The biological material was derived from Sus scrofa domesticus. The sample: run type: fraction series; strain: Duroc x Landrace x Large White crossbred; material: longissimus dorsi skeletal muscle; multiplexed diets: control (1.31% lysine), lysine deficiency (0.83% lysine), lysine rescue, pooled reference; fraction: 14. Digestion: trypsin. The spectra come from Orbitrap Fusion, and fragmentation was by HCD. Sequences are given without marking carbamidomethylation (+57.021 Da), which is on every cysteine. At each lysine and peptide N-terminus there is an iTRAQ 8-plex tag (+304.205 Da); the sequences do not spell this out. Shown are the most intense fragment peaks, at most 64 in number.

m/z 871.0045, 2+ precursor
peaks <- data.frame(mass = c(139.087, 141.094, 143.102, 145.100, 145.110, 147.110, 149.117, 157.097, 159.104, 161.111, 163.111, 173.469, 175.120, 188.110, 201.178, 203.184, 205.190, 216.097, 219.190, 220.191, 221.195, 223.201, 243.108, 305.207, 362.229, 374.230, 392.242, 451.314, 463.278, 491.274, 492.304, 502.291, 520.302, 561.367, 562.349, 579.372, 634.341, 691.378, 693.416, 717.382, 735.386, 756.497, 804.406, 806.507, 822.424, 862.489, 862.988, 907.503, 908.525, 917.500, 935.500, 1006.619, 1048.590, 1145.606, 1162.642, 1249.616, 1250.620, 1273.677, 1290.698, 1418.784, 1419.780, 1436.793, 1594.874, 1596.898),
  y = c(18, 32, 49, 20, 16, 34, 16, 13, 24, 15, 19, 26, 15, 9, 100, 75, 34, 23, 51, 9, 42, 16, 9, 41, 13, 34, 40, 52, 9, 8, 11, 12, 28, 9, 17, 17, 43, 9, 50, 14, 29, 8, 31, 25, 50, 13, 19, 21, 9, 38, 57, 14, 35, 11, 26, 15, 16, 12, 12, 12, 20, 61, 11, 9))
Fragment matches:
mz,ion
451.314,y1 +K
579.372,y2 +Q
693.416,y3 +N
806.507,y4 +I
1006.619,y6 +SL
392.242,b1 +S
520.302,b2 +Q
634.341,b3 +N
735.386,b4 +T
822.424,b5 +S
935.500,b6 +L
1048.590,b7 +I
1162.642,b8 +N
1290.698,b9 +Q
561.367,y2-18
562.349,y2-17
502.291,b2-18
717.382,b4-18
804.406,b5-18
917.500,b6-18
1145.606,b8-17
1273.677,b9-17
492.304,a2
862.489,p-17^2
862.988,p-17^2 M+1
Putative peptide: SQNTSLINQK
ID confidence: 99%
Chemical formula: C60[13C]14H129N21[15N]2O24
Bond coverage: 9 of 9
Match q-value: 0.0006
Precursor neutral mass: 1739.994 Da
Cleavage: one end was not made by the enzyme